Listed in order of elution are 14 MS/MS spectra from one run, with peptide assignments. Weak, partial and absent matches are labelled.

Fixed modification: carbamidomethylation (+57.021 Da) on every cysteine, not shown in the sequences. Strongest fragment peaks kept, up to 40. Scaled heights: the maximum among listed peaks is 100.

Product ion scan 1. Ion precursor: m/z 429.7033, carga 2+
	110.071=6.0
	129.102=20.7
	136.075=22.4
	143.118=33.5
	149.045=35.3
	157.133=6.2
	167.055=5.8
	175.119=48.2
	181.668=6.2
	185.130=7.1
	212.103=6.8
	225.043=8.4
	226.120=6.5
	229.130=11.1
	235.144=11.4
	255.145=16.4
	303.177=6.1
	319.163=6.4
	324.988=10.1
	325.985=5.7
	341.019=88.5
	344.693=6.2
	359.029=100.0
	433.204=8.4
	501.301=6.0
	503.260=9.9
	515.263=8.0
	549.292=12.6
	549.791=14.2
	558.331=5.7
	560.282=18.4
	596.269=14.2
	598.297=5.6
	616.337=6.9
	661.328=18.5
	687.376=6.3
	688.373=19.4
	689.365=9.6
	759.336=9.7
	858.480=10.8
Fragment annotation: y3 319.163 | y4 433.204 | y5 596.269 | y6 759.336 | y1-H2O 129.102 | a2 235.144 | Y immonium 136.075
Rank 1: VYYNGDK
Confidence: 90%
Error: +0.1 ppm; Explained intensity: 14%; Neutral mass: 857.392 Da

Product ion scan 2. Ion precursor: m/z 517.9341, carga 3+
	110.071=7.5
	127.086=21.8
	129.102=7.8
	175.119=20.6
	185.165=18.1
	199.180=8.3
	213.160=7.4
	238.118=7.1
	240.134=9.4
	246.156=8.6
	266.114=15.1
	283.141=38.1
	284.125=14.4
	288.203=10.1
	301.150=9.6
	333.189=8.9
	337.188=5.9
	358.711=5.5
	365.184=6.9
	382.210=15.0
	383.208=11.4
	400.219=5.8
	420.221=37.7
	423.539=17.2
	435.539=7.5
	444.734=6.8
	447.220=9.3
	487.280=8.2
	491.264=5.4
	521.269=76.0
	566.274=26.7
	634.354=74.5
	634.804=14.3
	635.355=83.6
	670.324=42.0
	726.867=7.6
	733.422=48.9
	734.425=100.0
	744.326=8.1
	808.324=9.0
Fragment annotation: y1 175.119 | y7++ 444.734 | y10++ 566.274 | y11++ 634.804 | y11+++ 423.539 | y12++ 670.324 | y12+++ 447.220 | y13++ 726.867 | b2 213.160 | a2 185.165 | H immonium 110.071
Rank 1: VIAHGADREEALDR
Confidence: 90%
Error: +0.2 ppm; Explained intensity: 21%; Neutral mass: 1550.780 Da

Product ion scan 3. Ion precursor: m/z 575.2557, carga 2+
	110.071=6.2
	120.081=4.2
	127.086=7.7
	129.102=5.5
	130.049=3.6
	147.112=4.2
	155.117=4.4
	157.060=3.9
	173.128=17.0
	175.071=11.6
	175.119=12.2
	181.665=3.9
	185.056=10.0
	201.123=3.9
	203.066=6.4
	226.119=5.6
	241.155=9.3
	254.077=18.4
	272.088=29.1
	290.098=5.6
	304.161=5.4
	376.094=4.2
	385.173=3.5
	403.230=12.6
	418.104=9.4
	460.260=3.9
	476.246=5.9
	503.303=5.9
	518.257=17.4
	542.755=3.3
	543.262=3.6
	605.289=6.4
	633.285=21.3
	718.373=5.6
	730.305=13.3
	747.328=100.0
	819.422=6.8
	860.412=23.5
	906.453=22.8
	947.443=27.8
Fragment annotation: y1 175.119 | y2 304.161 | y3 403.230 | y4 518.257 | y5 633.285 | y6 747.328 | y7 860.412 | y8 947.443 | b2 203.066 | b3 290.098 | y6-NH3 730.305 | b2-H2O 185.056 | b3-H2O 272.088 | b4-H2O 385.173 | a2 175.071 | int(SI-CO) 173.128 | int(SI) 201.123
Rank 1: DSSINDDVER
Confidence: 99%
Error: +2.0 ppm; Explained intensity: 67%; Neutral mass: 1148.497 Da

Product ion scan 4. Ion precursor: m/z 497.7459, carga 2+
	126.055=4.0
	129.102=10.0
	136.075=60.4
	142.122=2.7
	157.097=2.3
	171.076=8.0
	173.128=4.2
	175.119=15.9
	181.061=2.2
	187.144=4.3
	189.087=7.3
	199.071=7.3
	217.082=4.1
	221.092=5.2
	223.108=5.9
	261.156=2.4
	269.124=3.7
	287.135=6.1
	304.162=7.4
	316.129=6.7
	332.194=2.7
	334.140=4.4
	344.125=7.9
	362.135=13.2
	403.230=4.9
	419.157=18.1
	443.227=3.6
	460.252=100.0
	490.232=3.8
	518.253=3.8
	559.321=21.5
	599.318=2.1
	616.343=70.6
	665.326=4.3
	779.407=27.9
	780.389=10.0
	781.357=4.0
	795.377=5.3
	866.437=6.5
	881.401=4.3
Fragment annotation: y2 261.156 | y3 332.194 | y5 518.253 | y6 665.326 | y8 881.401 | y1-H2O 129.102 | y4-H2O 443.227 | a2 187.144
Rank 1: LTDFGEANK
Confidence: 90%
Error: +0.5 ppm; Explained intensity: 7%; Neutral mass: 993.477 Da
Likely also present: ESYGVGVER (2+, m/z 498.24): y1 175.119 | b2 217.082 | y2 304.162 | y3 403.230 | y4 460.252 | y5 559.321 | y6 616.343 | y7 779.407 | y8 866.437

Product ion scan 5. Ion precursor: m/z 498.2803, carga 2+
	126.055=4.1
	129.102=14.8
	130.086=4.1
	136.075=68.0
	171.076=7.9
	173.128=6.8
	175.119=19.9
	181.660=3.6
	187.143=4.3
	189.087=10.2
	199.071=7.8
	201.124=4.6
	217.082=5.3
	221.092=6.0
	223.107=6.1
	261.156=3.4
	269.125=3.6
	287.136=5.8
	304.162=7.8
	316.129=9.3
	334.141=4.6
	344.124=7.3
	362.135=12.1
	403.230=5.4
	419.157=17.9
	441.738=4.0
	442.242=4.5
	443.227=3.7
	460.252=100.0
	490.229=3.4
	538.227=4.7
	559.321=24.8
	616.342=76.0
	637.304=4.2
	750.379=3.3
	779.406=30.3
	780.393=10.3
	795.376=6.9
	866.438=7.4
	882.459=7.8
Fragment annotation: y8 882.459 | y8++ 441.738 | b5 538.227 | b7 750.379 | y1-H2O 129.102 | y1-NH3 130.086 | a2 201.124
Rank 1: IDGDHIVVK
Confidence: 90%
Error: +1.3 ppm; Explained intensity: 8%; Neutral mass: 994.546 Da
Likely also present: ESYGVGVER (2+, m/z 498.24): y1 175.119 | b2 217.082 | y2 304.162 | y3 403.230 | y4 460.252 | y5 559.321 | y6 616.342 | y7 779.406 | y8 866.438

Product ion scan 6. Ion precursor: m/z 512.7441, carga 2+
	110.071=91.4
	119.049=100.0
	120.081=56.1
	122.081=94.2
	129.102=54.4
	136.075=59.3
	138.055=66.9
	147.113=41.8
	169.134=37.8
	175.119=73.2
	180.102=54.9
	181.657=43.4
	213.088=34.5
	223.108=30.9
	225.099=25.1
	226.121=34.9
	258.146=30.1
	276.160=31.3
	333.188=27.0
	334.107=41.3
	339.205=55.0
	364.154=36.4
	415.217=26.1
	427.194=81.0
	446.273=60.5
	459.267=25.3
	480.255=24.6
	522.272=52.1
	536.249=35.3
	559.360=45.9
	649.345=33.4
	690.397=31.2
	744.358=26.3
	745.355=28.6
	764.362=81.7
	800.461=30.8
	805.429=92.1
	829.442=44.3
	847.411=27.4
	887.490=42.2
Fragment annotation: y1 175.119 | y4 536.249 | y5 649.345 | y6 764.362
Rank 1: LM(+15.99)DLMETR
Confidence: 90%
Error: +0.7 ppm; Explained intensity: 12%; Neutral mass: 1023.474 Da

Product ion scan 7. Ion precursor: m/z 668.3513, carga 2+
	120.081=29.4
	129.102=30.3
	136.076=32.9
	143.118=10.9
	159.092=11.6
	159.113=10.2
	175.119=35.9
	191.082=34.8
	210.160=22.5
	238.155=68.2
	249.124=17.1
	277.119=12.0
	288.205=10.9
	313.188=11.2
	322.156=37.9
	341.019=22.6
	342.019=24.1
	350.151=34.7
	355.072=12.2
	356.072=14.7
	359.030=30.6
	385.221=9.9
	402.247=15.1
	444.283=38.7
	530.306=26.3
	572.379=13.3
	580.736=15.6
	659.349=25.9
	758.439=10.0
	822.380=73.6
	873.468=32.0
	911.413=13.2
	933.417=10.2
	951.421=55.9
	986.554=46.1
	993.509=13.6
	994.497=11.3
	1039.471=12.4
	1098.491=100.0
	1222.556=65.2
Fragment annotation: y4 444.283 | y5 572.379 | y7 758.439 | y8 873.468 | y9 986.554 | b2 350.151 | y1-H2O 129.102 | a2 322.156 | prec-H2O++ 659.349 | Y immonium 136.076 | W immonium 159.092
Rank 1: YWLDADKPISK
Confidence: 99%
Error: +0.7 ppm; Explained intensity: 28%; Neutral mass: 1334.688 Da

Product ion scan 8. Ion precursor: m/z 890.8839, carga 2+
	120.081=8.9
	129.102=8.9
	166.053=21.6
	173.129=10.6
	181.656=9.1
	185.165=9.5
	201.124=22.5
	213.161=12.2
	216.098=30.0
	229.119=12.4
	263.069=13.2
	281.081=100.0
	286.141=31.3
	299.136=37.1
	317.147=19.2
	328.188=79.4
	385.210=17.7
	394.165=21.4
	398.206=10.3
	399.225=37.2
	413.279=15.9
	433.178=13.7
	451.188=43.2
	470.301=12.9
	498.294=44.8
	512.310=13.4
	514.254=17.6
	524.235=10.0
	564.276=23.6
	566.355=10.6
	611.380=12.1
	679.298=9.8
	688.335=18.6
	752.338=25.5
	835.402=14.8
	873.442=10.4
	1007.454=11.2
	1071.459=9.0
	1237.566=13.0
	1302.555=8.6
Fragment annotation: y4 524.235 | y6 752.338 | y9 1071.459 | b2 216.098 | b3 317.147 | y1-H2O 129.102 | y6-CH4SO 688.335 | y7-CH4SO 835.402 | y9-CH4SO 1007.454 | b3-H2O 299.136 | b4-H2O 398.206 | F immonium 120.081
Rank 1: SQTVFM(+15.99)GDFPMM(+15.99)TEK
Confidence: 80%
Other candidates: SQTVFM(+15.99)GDFPM(+15.99)MTEK (confidence 10%)
The fragments leave the site open.
Neutral mass: 1779.753 Da

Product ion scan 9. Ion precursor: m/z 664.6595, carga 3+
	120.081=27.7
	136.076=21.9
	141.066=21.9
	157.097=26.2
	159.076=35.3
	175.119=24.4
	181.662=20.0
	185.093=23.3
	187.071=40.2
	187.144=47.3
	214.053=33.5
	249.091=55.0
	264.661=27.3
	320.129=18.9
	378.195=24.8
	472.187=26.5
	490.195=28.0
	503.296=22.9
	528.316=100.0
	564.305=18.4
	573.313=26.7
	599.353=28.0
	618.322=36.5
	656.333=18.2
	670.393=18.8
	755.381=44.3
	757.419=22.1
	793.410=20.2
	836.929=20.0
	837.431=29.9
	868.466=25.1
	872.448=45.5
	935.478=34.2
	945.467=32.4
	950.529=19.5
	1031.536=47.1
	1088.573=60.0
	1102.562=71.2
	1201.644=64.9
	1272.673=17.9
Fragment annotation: y1 175.119 | y5 503.296 | y6 618.322 | y7 755.381 | y7++ 378.195 | y8 868.466 | y9 1031.536 | y10 1102.562 | y11 1201.644 | y12 1272.673 | y15++ 793.410 | y16++ 836.929 | y17++ 872.448 | b2 249.091 | b3 320.129 | b2-CH4SO 185.093 | int(AS-H2O) 141.066 | int(AS) 159.076 | Y immonium 136.076 | y16++ M+1 837.431
Rank 1: TM(+15.99)ASGQQAVAYLHDIASGR
Confidence: 99%
Error: +1.8 ppm; Explained intensity: 51%; Neutral mass: 1990.957 Da

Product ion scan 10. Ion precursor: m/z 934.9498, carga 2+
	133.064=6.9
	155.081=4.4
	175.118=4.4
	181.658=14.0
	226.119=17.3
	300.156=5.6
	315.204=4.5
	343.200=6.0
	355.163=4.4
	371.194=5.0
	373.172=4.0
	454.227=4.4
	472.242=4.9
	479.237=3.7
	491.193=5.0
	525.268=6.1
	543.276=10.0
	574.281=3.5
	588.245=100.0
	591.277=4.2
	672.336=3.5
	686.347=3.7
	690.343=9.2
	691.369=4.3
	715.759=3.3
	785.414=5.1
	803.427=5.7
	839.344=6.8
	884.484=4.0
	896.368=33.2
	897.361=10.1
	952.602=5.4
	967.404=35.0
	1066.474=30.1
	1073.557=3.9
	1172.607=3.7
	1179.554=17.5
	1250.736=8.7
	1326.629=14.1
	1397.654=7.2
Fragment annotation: y5 491.193 | y6 588.245 | y9 839.344 | y10 896.368 | y11 967.404 | y12 1066.474 | y13 1179.554 | y14 1326.629 | y15 1397.654 | b4 343.200 | b5 472.242 | b6 543.276 | b7 690.343 | b8 803.427 | b2-H2O 155.081 | b3-H2O 226.119 | b5-H2O 454.227 | b6-H2O 525.268 | b7-H2O 672.336 | b8-H2O 785.414 | b9-H2O 884.484 | a4 315.204 | int(AVE) 300.156 | int(AVEA) 371.194
Rank 1: ATAVEAFIVAGGGHPPASCG
Confidence: 99%
Error: -1.9 ppm; Explained intensity: 80%; Neutral mass: 1867.885 Da

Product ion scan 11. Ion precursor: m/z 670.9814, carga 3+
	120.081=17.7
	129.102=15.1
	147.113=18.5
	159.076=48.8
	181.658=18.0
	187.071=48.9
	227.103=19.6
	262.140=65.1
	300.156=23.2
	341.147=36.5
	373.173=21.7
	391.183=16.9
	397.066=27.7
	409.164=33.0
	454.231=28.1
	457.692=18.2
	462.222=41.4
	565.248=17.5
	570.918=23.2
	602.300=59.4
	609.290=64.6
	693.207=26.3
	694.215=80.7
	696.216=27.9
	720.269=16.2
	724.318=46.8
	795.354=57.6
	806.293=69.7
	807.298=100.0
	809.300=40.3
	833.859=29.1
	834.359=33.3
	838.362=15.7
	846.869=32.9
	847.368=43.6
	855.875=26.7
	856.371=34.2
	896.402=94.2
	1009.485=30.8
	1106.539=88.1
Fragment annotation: y7-H2O++ 457.692 | F immonium 120.081
Rank 1: LFLDPTQTYSCAYFER
Confidence: 60%
Neutral mass: 2009.922 Da

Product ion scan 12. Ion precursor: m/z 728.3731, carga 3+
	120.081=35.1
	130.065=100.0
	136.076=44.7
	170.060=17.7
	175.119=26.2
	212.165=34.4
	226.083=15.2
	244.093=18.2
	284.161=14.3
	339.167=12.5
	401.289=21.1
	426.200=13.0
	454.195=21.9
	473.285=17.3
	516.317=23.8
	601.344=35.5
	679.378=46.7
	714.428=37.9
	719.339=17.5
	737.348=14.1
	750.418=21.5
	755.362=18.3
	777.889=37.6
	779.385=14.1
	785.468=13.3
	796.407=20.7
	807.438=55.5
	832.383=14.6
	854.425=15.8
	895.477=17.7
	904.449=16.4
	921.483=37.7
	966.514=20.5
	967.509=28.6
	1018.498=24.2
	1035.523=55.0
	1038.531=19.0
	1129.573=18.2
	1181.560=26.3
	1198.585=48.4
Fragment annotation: y1 175.119 | y3 401.289 | y4 516.317 | y5 679.378 | y6 750.418 | y7 807.438 | y8 921.483 | y9 1035.523 | y10 1198.585 | b2 244.093 | y8-NH3 904.449 | y9-NH3 1018.498 | y10-NH3 1181.560 | b2-H2O 226.083 | b3-H2O 339.167 | b4-H2O 454.195 | b7-H2O 755.362 | b8-H2O 854.425 | b9-H2O 967.509 | Y immonium 136.076
Rank 1: ENLDVTTVIYNNGAYDILR
Confidence: 99%
Error: +3.1 ppm; Explained intensity: 53%; Neutral mass: 2182.097 Da

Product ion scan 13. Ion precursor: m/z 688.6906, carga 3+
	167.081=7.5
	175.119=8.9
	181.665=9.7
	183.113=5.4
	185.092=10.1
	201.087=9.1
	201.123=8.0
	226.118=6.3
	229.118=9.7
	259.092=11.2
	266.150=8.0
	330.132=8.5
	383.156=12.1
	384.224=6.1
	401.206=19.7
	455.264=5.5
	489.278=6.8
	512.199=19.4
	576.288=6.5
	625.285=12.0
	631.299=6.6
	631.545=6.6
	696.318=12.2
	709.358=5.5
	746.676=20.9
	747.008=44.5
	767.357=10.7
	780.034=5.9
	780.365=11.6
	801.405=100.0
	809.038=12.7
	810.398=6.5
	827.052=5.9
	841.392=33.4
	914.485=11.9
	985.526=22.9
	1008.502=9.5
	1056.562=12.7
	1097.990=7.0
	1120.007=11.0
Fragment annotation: y1 175.119 | y4 576.288 | y6 801.405 | y6++ 401.206 | y7 914.485 | y8 985.526 | y9 1056.562 | b4 383.156 | b5 512.199 | b6 625.285 | b7 696.318 | b8 767.357 | b10 1008.502 | a3 226.118 | int(AE) 201.087 | int(EE) 259.092 | int(AEE) 330.132 | int(LAAQ) 384.224
Rank 1: (-17.03)-QAAEELAAQLAALPQQCLR
Confidence: 99%
Error: +1.5 ppm; Explained intensity: 55%; Neutral mass: 2063.050 Da

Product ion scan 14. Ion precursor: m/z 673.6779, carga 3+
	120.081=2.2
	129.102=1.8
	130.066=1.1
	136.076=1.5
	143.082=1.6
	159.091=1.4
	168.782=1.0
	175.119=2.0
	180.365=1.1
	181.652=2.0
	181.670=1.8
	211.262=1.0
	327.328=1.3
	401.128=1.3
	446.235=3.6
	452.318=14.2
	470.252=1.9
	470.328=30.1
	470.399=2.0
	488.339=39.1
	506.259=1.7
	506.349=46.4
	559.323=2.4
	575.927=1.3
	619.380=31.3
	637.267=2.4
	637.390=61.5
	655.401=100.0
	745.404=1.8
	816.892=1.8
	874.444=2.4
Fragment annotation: y1 175.119 | y4 446.235 | y5 559.323 | y6 745.404 | y7 874.444 | b2 143.082 | F immonium 120.081 | W immonium 159.091
Rank 1: AAADTPTLFTGVEWLEAAR
Confidence: 90%
Error: +0.5 ppm; Explained intensity: 5%; Neutral mass: 2018.012 Da

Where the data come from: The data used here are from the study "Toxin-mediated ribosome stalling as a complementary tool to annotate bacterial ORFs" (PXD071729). Organism: Mycobacterium tuberculosis H37Rv. Digestion of the proteins employed trypsin. Spectra from Orbitrap Eclipse.